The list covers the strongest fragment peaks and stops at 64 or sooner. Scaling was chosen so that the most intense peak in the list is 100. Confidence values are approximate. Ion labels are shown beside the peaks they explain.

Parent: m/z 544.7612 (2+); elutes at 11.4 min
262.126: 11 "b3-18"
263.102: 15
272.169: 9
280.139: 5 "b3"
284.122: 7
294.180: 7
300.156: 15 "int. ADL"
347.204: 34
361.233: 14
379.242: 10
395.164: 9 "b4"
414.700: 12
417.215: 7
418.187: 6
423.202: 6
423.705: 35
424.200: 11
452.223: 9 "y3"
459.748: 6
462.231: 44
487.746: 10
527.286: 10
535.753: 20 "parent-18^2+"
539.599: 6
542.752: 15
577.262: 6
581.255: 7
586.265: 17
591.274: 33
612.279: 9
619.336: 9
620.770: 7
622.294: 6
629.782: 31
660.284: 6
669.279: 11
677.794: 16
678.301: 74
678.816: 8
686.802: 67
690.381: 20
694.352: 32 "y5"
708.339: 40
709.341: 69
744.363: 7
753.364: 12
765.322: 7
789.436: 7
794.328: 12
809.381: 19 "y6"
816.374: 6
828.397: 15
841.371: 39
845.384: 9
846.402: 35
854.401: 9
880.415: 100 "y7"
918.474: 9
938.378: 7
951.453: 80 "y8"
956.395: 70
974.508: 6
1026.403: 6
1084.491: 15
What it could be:
1) HAADLENYR	0.99
Matched intensity: 24%
Bonds covered: 5 of 8
Residues the ladder does not order: L5-E6, N7-R9
Apparently also in the isolation window: DFNSSKDYSEDTAR (3+), giving b2 263.102, y3 347.204, y4 462.231, y5 591.274, y6 678.301, b7 794.328, y7 841.371, y8 956.395, y9 1084.491

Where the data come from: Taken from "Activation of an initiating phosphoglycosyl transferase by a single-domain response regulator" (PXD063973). Sample: Myxococcus xanthus DK 1622. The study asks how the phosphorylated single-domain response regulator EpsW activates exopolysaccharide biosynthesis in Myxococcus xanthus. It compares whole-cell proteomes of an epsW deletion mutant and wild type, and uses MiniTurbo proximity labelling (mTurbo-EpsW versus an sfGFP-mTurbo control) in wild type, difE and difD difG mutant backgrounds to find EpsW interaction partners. Conditions of this sample: strain: DK1622 background; material: cells. Proteins were subjected to digestion with trypsin. How were the spectra acquired? On Orbitrap Exploris 480, using HCD.